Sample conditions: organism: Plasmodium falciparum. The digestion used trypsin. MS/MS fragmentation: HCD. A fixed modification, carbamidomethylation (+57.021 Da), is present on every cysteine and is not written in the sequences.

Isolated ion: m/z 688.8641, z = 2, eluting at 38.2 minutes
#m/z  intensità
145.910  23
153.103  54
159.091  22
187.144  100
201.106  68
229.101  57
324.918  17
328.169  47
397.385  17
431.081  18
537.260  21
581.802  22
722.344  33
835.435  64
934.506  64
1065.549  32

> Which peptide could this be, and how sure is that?
TIPMVINAFNEK (prob. 0.99)

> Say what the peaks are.
187.14 -> a2 | 201.11 -> internal-PM-CO | 229.10 -> internal-PM | 328.17 -> internal-PMV | 537.26 -> y4 | 581.80 -> y10^2 | 722.34 -> y6 | 835.44 -> y7 | 934.51 -> y8 | 1065.55 -> y9